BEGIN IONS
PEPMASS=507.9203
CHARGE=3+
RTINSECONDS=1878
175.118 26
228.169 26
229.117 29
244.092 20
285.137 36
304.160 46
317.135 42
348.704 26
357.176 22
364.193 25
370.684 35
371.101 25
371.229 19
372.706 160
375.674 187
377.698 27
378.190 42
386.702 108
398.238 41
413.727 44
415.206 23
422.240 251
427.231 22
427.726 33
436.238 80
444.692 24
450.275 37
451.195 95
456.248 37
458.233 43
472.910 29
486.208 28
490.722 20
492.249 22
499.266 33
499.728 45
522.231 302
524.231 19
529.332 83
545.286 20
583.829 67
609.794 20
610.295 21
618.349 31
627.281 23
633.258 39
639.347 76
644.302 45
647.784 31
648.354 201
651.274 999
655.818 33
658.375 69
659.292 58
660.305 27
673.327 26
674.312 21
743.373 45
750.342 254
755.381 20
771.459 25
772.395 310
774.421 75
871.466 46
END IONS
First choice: VKEGMNIVEAM[Oxidation]ER
Posterior probability: 99%
Calculated monoisotopic mass: 1520.7327 Da
Intensity explained: 60%
Cleavages seen: 7 of 12
Source protein: Peptidyl-prolyl cis-trans isomerase A (PPIA, P62937)
Precursor neutral mass: 1520.739 Da
Order not shown by the fragments: V1-K2, E3-I7
Peaks accounted for:
* 175.118 = y1
* 304.160 = y2
* 451.195 = y3
* 522.231 = y4
* 651.274 = y5
* 750.342 = y6
* 375.674 = y6++
* 647.784 = y11++
* 228.169 = b2
* 772.395 = b7
* 386.702 = b7++
* 871.466 = b8
* 436.238 = b8++
* 609.794 = b11++
* 674.312 = b12++
* 458.233 = y4-CH4SO
* 633.258 = y5-H2O
* 317.135 = y5-H2O++
* 377.698 = b7-H2O++
* 378.190 = b7-NH3++
* 427.231 = b8-H2O++
* 427.726 = b8-NH3++
* 492.249 = b9-NH3++
* 229.117 = internal VE
* 610.295 = b11++ M+1

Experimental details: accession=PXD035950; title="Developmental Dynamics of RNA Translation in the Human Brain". The analysed material came from Homo sapiens. Size-selected gel bands cut and in-gel trypsin digested; peptides extracted with acetonitrile/formic acid; nano reverse-phase C18 LC (2.6 µm beads, 30 cm) gradient; LTQ Orbitrap Velos Pro data-dependent MS/MS, label-free. Recorded for this sample: material: cerebral cortex; time: adult. Cleavage enzyme: trypsin. The spectra come from LTQ Orbitrap Velos, and fragmentation was by CID.